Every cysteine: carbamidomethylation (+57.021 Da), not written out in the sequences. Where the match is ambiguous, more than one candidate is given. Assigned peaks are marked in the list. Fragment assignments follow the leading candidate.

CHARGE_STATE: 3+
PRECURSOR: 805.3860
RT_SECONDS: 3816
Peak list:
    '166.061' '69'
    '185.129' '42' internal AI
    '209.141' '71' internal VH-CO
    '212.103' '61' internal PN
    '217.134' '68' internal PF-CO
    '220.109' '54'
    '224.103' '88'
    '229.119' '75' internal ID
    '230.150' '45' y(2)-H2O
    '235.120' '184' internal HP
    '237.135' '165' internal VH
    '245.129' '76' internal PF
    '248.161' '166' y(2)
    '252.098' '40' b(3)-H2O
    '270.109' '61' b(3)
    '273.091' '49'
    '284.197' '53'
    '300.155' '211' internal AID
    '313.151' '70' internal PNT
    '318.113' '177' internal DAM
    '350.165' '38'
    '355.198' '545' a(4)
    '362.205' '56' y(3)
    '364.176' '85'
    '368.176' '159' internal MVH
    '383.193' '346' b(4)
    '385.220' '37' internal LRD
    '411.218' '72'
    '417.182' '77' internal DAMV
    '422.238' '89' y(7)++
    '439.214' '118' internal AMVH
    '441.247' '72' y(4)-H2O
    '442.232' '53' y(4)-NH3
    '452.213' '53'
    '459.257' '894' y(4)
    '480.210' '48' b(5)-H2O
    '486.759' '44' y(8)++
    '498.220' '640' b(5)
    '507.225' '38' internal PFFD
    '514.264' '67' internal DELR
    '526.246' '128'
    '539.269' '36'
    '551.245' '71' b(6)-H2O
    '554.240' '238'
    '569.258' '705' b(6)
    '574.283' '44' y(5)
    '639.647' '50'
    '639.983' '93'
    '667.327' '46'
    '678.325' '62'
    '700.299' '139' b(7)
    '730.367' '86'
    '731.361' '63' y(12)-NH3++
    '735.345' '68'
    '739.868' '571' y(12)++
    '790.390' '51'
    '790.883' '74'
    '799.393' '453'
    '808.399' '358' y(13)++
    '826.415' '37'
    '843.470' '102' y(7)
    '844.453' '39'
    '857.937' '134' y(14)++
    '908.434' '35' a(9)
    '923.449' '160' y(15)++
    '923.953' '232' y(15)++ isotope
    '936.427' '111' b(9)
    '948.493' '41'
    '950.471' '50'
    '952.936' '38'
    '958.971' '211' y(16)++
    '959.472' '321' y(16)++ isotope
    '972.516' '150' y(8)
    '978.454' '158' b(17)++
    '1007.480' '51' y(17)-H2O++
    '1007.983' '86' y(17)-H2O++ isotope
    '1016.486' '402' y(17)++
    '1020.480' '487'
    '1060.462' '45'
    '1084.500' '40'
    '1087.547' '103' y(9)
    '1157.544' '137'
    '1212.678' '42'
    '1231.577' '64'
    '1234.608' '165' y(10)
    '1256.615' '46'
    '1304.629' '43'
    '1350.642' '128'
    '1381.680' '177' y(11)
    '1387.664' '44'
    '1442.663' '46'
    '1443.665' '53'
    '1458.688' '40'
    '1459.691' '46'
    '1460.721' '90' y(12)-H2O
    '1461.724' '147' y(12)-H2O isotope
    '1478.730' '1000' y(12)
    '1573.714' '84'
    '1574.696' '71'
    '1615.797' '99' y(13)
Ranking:
#1 [Gln->pyro-Glu]-QSAIDAMVHPFFDELRDPNTK, 99%
Elemental formula: C107H160N28O34S; Calculated mass: 2413.1372 Da; Error: -0.4 ppm; Matched intensity: 75%; Backbone bonds with an ion: 16 of 20; Protein's organism: Gibberella zeae; Order taken from the database: Q1-A3, L15-R16, T20-K21

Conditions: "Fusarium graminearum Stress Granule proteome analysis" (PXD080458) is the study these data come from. Sample origin: Fusarium graminearum. Enzyme: trypsin. The instrument used was Q Exactive.